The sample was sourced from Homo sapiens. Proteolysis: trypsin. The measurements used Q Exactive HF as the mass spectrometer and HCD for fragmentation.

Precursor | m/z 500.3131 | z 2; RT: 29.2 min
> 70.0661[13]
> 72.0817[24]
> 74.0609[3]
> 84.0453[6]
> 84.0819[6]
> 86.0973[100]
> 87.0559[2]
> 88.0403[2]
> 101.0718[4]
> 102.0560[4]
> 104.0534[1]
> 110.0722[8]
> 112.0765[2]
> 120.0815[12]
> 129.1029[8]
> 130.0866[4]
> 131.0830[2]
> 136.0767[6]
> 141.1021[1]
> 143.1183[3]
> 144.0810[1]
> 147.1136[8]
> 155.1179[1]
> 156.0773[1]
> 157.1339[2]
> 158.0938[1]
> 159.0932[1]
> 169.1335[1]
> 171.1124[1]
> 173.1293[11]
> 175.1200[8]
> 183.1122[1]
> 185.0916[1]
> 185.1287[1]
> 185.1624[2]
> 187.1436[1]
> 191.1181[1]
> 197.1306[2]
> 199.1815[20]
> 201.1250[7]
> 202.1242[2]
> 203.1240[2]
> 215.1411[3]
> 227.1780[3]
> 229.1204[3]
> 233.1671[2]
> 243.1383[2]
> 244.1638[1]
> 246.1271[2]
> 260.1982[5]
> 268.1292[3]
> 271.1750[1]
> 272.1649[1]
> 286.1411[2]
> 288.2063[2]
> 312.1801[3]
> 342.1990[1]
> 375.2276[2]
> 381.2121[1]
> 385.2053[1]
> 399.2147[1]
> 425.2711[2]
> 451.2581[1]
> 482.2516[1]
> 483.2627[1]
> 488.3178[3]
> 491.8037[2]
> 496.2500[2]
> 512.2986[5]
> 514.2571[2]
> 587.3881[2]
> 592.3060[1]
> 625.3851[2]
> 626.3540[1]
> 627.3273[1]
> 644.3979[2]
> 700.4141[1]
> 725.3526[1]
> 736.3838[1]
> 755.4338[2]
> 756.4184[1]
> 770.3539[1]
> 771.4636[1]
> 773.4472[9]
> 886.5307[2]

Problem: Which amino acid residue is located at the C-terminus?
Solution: Lysine [K].

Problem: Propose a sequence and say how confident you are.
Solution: LIEK[Formyl]LDIK
Conf.: probable, 90%

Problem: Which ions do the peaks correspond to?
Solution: immonium E-H2O at 84.0453, immonium K-NH3 at 84.0819, immonium L/I at 86.0973, immonium D at 88.0403, immonium E at 102.0560, y1-H2O+ at 129.1029, y1-NH3+ at 130.0866, y1+ at 147.1136, a2+ at 199.1815, LD-CO internal at 201.1250, b2+ at 227.1780, LD internal at 229.1204, y2+ at 260.1982, EK[Formyl]-H2O internal at 268.1292, EK[Formyl] internal at 286.1411, y3+ at 375.2276, y4+ at 488.3178, precursor-NH3++ at 491.8037, b4+ at 512.2986, EK[Formyl]LD internal at 514.2571, b5+ at 625.3851, y5+ at 644.3979, y6-H2O+ at 755.4338, y6-NH3+ at 756.4184, y6+ at 773.4472, y7+ at 886.5307

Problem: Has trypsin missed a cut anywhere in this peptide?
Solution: No missed sites.